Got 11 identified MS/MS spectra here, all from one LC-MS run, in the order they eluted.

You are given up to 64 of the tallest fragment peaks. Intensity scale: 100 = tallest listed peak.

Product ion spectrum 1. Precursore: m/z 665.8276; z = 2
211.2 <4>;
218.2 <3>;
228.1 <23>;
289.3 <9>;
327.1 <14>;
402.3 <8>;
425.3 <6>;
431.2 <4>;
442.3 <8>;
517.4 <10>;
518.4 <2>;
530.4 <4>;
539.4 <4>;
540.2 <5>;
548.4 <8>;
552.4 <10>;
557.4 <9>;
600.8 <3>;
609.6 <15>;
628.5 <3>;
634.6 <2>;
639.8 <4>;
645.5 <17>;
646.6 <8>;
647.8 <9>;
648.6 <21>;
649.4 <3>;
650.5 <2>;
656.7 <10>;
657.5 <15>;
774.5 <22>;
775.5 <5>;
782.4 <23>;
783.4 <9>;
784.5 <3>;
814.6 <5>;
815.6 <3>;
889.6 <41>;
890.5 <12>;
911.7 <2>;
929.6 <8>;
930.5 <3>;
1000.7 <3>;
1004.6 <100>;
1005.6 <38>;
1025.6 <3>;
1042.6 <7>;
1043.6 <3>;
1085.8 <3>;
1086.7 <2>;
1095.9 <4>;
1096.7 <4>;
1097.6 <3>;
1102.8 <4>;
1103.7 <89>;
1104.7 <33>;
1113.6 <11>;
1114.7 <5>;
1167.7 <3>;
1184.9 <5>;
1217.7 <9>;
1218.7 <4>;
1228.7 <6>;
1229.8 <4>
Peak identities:
| m/z | ion |
|---|---|
| 218.2 | y_2 +AK |
| 289.3 | y_3 +A |
| 402.3 | y_4 +L |
| 517.4 | y_5 +D |
| 645.5 | y_6 +Q |
| 774.5 | y_7 +E |
| 889.6 | y_8 +D |
| 1004.6 | y_9 +D |
| 1103.7 | y_10 +V |
| 552.4 | y_10^2+ |
| 1217.7 | y_11 +N |
| 609.6 | y_11^2+ |
| 228.1 | b_2 +IN |
| 442.3 | b_4 +VD |
| 557.4 | b_5 +D |
| 814.6 | b_7 +EQ |
| 929.6 | b_8 +D |
| 1042.6 | b_9 +L |
| 1113.6 | b_10 +A |
| 628.5 | y_6-NH3 |
| 211.2 | b_2-NH3 |
| 425.3 | b_4-NH3 |
| 539.4 | b_5-H2O |
| 540.2 | b_5-NH3 |
| 1025.6 | b_9-NH3 |
| 1096.7 | b_10-NH3 |
| 1167.7 | b_11-NH3 |
| 518.4 | y_5 isotope |
| 646.6 | y_6 isotope |
| 775.5 | y_7 isotope |
| 815.6 | b_7 isotope |
| 890.5 | y_8 isotope |
| 930.5 | b_8 isotope |
| 1005.6 | y_9 isotope |
| 1043.6 | b_9 isotope |
| 1097.6 | b_10-NH3 isotope |
| 1104.7 | y_10 isotope |
| 1114.7 | b_10 isotope |
| 1218.7 | y_11 isotope |
Possible identities:
- INVDDEQDLAAK (0.99)

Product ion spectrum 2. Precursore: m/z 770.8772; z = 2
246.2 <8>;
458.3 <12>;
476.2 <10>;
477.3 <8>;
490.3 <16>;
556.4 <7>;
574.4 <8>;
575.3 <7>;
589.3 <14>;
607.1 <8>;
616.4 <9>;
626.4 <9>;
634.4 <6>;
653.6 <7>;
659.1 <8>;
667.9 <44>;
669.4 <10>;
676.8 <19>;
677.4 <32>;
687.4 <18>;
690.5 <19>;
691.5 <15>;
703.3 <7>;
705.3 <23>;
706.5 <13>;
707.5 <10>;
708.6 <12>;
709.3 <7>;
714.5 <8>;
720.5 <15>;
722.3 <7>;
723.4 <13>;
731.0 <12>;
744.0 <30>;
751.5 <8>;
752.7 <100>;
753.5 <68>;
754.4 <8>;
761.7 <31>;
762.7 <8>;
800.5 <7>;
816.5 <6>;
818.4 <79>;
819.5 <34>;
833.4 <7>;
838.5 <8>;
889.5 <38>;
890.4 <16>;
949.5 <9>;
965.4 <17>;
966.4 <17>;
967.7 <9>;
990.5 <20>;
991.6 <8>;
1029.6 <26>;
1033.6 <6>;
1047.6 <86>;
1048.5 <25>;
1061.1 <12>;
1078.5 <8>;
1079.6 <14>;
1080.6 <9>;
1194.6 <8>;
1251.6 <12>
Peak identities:
| m/z | ion |
|---|---|
| 246.2 | y_2 +VK |
| 490.3 | y_4 +ED |
| 589.3 | y_5 +V |
| 690.5 | y_6 +T |
| 818.4 | y_8 +GA |
| 889.5 | y_9 +A |
| 990.5 | y_10 +T |
| 1047.6 | y_11 +G |
| 1194.6 | y_12 +F |
| 1251.6 | y_13 +G |
| 626.4 | y_13^2+ |
| 676.8 | y_14^2+ +T |
| 720.5 | y_15^2+ +S |
| 723.4 | b_8 |
| 800.5 | y_8-H2O |
| 667.9 | y_14-H2O^2+ |
| 476.2 | b_5-H2O |
| 634.4 | b_7-H2O |
| 705.3 | b_8-H2O |
| 833.4 | b_10-H2O |
| 1033.6 | b_12-H2O |
| 761.7 | p-H2O^2+ |
| 706.5 | b_8-H2O isotope |
| 819.5 | y_8 isotope |
| 890.4 | y_9 isotope |
| 991.6 | y_10 isotope |
| 1048.5 | y_11 isotope |
Possible identities:
- TSTGFGTAGATVEDVK (0.99)

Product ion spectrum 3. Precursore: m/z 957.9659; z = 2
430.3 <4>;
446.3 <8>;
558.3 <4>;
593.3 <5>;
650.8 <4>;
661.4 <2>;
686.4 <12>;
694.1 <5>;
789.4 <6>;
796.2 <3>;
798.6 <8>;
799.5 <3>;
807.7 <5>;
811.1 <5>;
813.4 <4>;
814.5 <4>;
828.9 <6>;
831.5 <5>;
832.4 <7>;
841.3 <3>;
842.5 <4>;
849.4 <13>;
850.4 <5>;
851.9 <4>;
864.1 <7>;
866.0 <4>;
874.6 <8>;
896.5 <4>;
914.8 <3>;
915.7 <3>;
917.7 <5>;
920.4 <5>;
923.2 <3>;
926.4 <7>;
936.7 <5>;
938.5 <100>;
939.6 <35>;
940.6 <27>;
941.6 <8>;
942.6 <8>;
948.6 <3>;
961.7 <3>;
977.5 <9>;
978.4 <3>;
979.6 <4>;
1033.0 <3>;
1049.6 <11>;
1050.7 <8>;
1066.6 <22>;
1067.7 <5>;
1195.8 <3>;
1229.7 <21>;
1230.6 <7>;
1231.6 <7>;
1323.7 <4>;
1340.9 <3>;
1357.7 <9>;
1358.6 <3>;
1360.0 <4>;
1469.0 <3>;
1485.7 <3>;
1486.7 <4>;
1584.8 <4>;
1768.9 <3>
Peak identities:
| m/z | ion |
|---|---|
| 446.3 | y_4 |
| 593.3 | y_5 +F |
| 938.5 | y_8 +PM(+15.99)T |
| 1066.6 | y_9 +Q |
| 1229.7 | y_10 +Y |
| 1357.7 | y_11 +Q |
| 1485.7 | y_12 +Q |
| 864.1 | y_14^2+ +LQ |
| 430.3 | b_4 |
| 558.3 | b_5 +Q |
| 686.4 | b_6 +Q |
| 849.4 | b_7 +Y |
| 977.5 | b_8 +Q |
| 1584.8 | b_13 |
| 1768.9 | b_15 +AI |
| 920.4 | y_8-H2O |
| 1049.6 | y_9-NH3 |
| 798.6 | y_13-H2O^2+ |
| 831.5 | b_7-H2O |
| 832.4 | b_7-NH3 |
| 850.4 | b_7 isotope |
| 939.6 | y_8 isotope |
| 978.4 | b_8 isotope |
| 1050.7 | y_9-NH3 isotope |
| 1067.7 | y_9 isotope |
| 1230.6 | y_10 isotope |
| 1358.6 | y_11 isotope |
Possible identities:
- STLQQQYQPM(+15.99)TFDAIK (0.99)

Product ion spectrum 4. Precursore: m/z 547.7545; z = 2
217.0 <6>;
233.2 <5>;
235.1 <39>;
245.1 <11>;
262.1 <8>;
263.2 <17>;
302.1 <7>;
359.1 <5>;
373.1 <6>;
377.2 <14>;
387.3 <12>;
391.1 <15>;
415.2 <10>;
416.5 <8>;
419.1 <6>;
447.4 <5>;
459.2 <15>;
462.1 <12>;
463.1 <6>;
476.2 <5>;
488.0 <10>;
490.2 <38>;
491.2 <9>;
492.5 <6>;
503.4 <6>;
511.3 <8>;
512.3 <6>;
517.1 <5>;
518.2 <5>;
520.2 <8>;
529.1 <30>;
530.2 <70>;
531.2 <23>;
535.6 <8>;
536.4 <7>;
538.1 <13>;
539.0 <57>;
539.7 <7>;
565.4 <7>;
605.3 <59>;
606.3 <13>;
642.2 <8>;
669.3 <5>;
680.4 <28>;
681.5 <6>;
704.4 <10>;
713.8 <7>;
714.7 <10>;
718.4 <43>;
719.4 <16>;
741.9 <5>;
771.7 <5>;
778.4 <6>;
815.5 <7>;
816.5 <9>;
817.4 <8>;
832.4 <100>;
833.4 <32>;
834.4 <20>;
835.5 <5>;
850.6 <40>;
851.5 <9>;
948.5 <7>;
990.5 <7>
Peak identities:
| m/z | ion |
|---|---|
| 262.1 | y_2 +DK |
| 391.1 | y_3 +E |
| 605.3 | y_5 +DV |
| 718.4 | y_6 +L |
| 832.4 | y_7 +N |
| 263.2 | b_2 +DF |
| 377.2 | b_3 +N |
| 704.4 | b_6 +LDV |
| 948.5 | b_8 +ED |
| 373.1 | y_3-H2O |
| 245.1 | b_2-H2O |
| 359.1 | b_3-H2O |
| 235.1 | a_2 |
| 490.2 | y_4 or b_4 |
| 539.0 | p-H2O^2+ |
| 606.3 | y_5 isotope |
| 719.4 | y_6 isotope |
Possible identities:
- DFNLDVEDK (0.99)

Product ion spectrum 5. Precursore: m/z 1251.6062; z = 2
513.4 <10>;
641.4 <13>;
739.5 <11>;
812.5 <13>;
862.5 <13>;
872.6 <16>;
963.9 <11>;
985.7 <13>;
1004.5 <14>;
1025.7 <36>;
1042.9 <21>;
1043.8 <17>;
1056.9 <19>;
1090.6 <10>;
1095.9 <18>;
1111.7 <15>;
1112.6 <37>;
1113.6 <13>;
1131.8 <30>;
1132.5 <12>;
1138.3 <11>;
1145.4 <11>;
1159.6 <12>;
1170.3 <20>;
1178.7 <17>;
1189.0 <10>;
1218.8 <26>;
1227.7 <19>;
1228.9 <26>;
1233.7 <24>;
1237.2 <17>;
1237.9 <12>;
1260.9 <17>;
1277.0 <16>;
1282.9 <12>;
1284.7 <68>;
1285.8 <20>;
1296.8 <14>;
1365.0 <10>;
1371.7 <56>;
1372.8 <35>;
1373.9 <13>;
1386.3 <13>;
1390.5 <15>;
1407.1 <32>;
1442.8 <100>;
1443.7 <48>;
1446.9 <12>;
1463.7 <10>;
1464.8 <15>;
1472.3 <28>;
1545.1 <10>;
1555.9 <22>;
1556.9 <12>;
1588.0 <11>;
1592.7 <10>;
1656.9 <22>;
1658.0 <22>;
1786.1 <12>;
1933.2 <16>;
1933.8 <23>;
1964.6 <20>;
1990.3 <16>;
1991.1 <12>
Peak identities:
| m/z | ion |
|---|---|
| 862.5 | y_7 |
| 1025.7 | y_8 +Y |
| 1112.6 | y_9 +S |
| 1227.7 | y_10 +D |
| 1284.7 | y_11 +G |
| 1371.7 | y_12 +S |
| 1442.8 | y_13 +A |
| 1555.9 | y_14 +I |
| 1656.9 | y_15 +T |
| 1786.1 | y_16 +E |
| 1933.2 | y_17 +F |
| 1095.9 | y_20^2+ +SIG |
| 1159.6 | y_21^2+ +Q |
| 513.4 | b_5 |
| 1131.8 | b_11 |
| 1218.8 | b_12 +S |
| 1113.6 | y_9 isotope |
| 1285.8 | y_11 isotope |
| 1372.8 | y_12 isotope |
| 1443.7 | y_13 isotope |
| 1556.9 | y_14 isotope |
| 1658.0 | y_15 isotope |
Possible identities:
- ALQSIGFETIASGDSYNDLEMIK (0.99)

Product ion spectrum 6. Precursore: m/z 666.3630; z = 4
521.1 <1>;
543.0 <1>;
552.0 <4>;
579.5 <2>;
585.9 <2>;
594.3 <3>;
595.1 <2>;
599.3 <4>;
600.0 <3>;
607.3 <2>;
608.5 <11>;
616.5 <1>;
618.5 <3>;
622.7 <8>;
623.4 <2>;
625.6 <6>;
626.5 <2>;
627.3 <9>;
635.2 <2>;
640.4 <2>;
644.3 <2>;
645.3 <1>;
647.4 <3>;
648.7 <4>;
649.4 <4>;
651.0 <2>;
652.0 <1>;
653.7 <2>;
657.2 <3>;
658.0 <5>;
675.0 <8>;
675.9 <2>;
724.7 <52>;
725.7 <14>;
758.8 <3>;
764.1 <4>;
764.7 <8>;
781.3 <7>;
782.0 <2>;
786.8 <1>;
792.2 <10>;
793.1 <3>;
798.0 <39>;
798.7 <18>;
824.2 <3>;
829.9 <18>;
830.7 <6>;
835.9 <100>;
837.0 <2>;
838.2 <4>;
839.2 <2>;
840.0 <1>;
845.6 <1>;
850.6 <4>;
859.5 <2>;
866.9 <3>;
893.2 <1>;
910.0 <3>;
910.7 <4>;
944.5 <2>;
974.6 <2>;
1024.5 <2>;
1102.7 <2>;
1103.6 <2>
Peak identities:
| m/z | ion |
|---|---|
| 724.7 | y_12^2+ |
| 910.0 | y_16^2+ |
| 798.0 | y_21^3+ |
| 835.9 | y_22^3+ +L |
| 1102.7 | b_11 |
| 608.5 | b_12^2+ +I |
| 658.0 | b_13^2+ +V |
| 1103.6 | b_11 isotope |
Possible identities:
- SALTDKVESGNIVVLDELKFDEIK (0.99)

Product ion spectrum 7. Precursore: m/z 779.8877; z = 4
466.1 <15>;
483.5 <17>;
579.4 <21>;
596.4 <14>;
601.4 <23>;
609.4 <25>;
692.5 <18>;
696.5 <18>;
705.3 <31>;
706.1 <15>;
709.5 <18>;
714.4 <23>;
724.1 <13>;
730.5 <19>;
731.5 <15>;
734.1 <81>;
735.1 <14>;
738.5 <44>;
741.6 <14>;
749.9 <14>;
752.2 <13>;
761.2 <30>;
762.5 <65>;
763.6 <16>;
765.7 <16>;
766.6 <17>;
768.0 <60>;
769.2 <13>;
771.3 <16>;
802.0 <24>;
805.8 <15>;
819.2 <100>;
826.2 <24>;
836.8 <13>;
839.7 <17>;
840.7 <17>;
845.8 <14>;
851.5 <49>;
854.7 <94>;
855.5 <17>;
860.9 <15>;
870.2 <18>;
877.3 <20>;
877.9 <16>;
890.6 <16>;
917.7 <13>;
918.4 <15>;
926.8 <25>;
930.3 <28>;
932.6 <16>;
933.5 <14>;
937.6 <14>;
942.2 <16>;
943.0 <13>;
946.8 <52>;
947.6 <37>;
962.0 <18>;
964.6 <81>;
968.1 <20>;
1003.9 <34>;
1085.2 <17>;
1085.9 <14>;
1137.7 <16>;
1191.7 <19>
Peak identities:
| m/z | ion |
|---|---|
| 734.1 | y_13^2+ |
| 819.2 | y_15^2+ +GI |
| 946.8 | y_18^2+ +NAA |
| 1003.9 | y_19^2+ +L |
| 1085.2 | y_20^2+ +Y |
| 601.4 | b_6 |
| 714.4 | b_7 +L |
| 826.2 | b_16^2+ |
| 705.3 | y_12^2+ or b_13^2+ |
| 854.7 | b_17^2+ or y_16^2+ |
Possible identities:
- SEIASLLSFYLNAAGIGSYTLSGDNYPHR (0.90)

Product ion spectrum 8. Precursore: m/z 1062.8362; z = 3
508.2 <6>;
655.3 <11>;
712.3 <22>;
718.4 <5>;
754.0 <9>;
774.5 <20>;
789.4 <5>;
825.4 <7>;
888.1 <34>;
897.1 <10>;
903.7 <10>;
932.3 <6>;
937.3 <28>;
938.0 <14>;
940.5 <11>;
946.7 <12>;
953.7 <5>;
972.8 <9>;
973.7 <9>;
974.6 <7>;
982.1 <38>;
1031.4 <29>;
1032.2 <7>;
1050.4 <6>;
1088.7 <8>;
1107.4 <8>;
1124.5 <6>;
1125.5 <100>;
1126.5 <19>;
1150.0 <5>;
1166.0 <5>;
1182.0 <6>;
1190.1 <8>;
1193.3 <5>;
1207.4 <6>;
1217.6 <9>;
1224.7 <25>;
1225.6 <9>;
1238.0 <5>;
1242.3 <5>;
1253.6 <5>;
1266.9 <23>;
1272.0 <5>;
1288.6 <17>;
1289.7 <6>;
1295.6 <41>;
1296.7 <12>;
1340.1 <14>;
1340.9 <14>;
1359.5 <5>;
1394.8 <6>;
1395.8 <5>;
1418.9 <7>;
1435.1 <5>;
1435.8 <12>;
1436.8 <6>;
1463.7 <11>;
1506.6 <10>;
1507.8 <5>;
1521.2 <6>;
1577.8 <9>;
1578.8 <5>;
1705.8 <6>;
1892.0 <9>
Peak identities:
| m/z | ion |
|---|---|
| 508.2 | y_4 |
| 655.3 | y_5 +F |
| 712.3 | y_6 +G |
| 825.4 | y_7 +L |
| 940.5 | y_8 +D |
| 1125.5 | y_10 +GQ |
| 1224.7 | y_11 +V |
| 1295.6 | y_12 +A |
| 1394.8 | y_13 +V |
| 1107.4 | y_21^2+ |
| 1207.4 | y_23^2+ +EA |
| 774.5 | b_7 |
| 974.6 | b_9 +EA |
| 1088.7 | b_10 +N |
| 1217.6 | b_11 +E |
| 1288.6 | b_12 +A |
| 1435.8 | b_13 +F |
| 718.4 | b_13^2+ |
| 1506.6 | b_14 +A |
| 754.0 | b_14^2+ |
| 1577.8 | b_15 +A |
| 789.4 | b_15^2+ |
| 1705.8 | b_16 +Q |
| 897.1 | b_17^2+ +S |
| 1892.0 | b_18 +V |
| 946.7 | b_18^2+ |
| 982.1 | b_19^2+ +A |
| 1031.4 | b_20^2+ +V |
| 1266.9 | b_25^2+ |
| 1340.1 | b_26^2+ +F |
| 888.1 | b_17-H2O^2+ |
| 1463.7 | y_14-H2O or b_28^2+ |
| 1126.5 | y_10 isotope |
| 1225.6 | y_11 isotope |
| 1289.7 | b_12 isotope |
| 1296.7 | y_12 isotope |
| 1395.8 | y_13 isotope |
| 1436.8 | b_13 isotope |
| 1507.8 | b_14 isotope |
| 1578.8 | b_15 isotope |
Possible identities:
- IGDFDLIEANEAFAAQSVAVGQDLGFDMDK (0.99)

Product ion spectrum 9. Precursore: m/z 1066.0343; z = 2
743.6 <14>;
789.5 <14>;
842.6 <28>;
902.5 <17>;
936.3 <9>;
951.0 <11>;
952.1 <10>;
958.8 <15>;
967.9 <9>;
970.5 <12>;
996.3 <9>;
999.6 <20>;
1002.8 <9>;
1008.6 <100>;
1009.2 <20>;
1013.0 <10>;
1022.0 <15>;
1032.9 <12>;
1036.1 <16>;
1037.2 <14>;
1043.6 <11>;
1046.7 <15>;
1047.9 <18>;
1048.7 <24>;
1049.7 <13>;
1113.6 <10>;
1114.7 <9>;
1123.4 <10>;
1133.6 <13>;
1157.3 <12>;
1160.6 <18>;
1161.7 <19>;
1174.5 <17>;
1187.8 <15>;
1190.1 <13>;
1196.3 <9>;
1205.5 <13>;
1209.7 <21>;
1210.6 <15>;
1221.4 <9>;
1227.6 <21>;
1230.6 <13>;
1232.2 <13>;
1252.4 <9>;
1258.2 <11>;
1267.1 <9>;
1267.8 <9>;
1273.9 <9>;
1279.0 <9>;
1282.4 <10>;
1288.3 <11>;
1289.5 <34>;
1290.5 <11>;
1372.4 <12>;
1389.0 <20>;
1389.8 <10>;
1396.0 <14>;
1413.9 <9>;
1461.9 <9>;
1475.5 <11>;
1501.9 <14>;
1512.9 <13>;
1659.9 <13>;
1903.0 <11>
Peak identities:
| m/z | ion |
|---|---|
| 1161.7 | y_11 |
| 1289.5 | y_12 +Q |
| 1389.0 | y_13 +V |
| 1501.9 | y_14 +L |
| 743.6 | b_7 |
| 842.6 | b_8 +V |
| 970.5 | b_9 +Q |
| 1227.6 | b_12 +GSI |
| 1413.9 | b_14 +GE |
| 1512.9 | b_15 +V |
| 1659.9 | b_16 +F |
| 1903.0 | b_18 +DQ |
| 1209.7 | b_12-H2O |
| 1267.8 | b_13-NH3 |
| 999.6 | y_9-H2O or a_10 |
| 1210.6 | b_12-H2O isotope |
| 1290.5 | y_12 isotope |
| 1389.8 | y_13 isotope |
Possible identities:
- DSQADLLVQGSIGEVFDQLP (0.98)

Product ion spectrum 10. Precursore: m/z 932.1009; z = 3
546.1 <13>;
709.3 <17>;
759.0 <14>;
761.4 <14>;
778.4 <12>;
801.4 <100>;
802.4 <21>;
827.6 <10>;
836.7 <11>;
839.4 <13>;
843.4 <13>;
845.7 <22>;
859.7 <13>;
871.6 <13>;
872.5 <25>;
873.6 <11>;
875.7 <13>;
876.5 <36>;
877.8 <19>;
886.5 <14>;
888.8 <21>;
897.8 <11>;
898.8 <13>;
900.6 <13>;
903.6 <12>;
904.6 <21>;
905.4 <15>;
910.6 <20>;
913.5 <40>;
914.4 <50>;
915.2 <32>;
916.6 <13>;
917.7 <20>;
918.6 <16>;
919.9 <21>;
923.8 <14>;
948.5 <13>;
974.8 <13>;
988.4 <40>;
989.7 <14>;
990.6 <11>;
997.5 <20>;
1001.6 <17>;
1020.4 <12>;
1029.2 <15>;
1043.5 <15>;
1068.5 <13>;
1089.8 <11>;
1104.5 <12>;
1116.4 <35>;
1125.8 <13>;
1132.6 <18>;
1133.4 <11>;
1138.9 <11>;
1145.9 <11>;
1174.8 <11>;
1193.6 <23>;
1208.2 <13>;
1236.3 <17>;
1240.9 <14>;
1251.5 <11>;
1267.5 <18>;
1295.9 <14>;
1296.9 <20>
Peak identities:
| m/z | ion |
|---|---|
| 801.4 | y_7 |
| 900.6 | y_8 +V |
| 1001.6 | y_9 +T |
| 709.3 | b_6 |
| 872.5 | b_7 +Y |
| 1132.6 | b_9 +FI |
| 997.5 | b_17^2+ |
| 988.4 | b_17-H2O^2+ |
| 1104.5 | a_9 |
| 802.4 | y_7 isotope |
| 873.6 | b_7 isotope |
| 1133.4 | b_9 isotope |
Possible identities:
- (-17.03)-QTEGFYYFIQFDAEATVPAELESR (0.90)

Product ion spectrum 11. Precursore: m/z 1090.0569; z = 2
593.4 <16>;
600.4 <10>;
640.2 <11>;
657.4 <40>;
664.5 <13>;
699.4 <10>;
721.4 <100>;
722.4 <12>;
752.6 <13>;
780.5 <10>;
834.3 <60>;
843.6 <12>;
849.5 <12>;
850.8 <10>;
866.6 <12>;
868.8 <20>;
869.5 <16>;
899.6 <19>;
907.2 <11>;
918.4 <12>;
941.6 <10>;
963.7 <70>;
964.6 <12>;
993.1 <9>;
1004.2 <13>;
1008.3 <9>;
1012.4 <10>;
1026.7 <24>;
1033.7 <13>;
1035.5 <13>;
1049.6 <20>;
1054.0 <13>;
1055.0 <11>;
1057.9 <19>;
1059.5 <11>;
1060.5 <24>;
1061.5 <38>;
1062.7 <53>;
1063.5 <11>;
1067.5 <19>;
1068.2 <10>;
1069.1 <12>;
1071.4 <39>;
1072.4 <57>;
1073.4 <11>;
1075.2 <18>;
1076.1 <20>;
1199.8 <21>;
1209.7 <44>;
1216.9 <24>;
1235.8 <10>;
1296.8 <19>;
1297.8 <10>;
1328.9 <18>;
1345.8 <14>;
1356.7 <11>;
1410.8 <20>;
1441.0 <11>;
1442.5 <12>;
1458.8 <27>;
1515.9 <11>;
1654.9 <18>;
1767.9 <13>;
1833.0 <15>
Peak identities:
| m/z | ion |
|---|---|
| 593.4 | y_5 |
| 664.5 | y_6 +A |
| 721.4 | y_7 +G |
| 834.3 | y_8 +I |
| 963.7 | y_9 +E |
| 1062.7 | y_10 +V |
| 1209.7 | y_11 +F |
| 1296.8 | y_12 +S |
| 1410.8 | y_13 +N |
| 1654.9 | y_15 +DE |
| 1767.9 | y_16 +L |
| 1033.7 | y_19^2+ +NAL |
| 1216.9 | b_11 |
| 1345.8 | b_12 +E |
| 1458.8 | b_13 +I |
| 1515.9 | b_14 +G |
| 1833.0 | b_17 +AM(+15.99)V |
| 752.6 | b_7-NH3 |
| 866.6 | b_8-NH3 |
| 722.4 | y_7 isotope |
| 964.6 | y_9 isotope |
| 1063.5 | y_10 isotope |
| 1297.8 | y_12 isotope |
Possible identities:
- INALLDENSFVEIGAM(+15.99)VTAR (0.99)

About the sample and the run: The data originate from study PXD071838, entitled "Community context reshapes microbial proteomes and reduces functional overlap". Seven gut bacterial species were grown in YCFA medium with wheat straw fiber or fructose as single cultures, pairwise cultures and four-member consortia to test how community partners reshape each species' proteome. Cell pellets and culture supernatants were profiled by GeLC-MS/MS or fractionated shotgun proteomics. Cleavage enzyme: trypsin. Dissociation method: CID. Fragment m/z values are accurate only to about 0.5.